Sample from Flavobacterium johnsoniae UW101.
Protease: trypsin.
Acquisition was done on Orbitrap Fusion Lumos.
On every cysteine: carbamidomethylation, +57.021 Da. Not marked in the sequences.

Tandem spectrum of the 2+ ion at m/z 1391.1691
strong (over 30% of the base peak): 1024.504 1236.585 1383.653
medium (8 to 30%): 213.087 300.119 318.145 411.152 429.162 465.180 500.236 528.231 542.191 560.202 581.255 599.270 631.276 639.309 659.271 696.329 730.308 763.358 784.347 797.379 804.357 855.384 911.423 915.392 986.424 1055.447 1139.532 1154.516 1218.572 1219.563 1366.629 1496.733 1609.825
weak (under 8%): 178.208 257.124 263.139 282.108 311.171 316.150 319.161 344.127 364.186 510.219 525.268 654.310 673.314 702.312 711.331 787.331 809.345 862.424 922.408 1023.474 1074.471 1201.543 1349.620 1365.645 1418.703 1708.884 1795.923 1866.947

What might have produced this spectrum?
MPDSEVAGQASVLIFPDLNTGNNTYK (confidence 99%)

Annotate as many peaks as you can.
213.087 int. PD
257.124 int. AGQ
282.108 int. PDS-H2O
300.119 int. PDS
316.150 int. SEV
344.127 b3
429.162 int. PDSE
525.268 y4
528.231 int. PDSEV
542.191 b5-H2O
560.202 b5
599.270 int. PDSEVA
631.276 a6
639.309 y5
659.271 b6
696.329 y6
702.312 a7
730.308 b7
787.331 b8
797.379 y7
911.423 y8
915.392 b9
986.424 b10
1024.504 y9
1055.447 b11-H2O
1139.532 y10
1154.516 b12-H2O
1218.572 y11-H2O
1219.563 y11-NH3
1236.585 y11
1365.645 y12-H2O
1366.629 y12-NH3
1383.653 y12
1496.733 y13
1609.825 y14
1708.884 y15
1795.923 y16
1866.947 y17

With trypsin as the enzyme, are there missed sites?
None.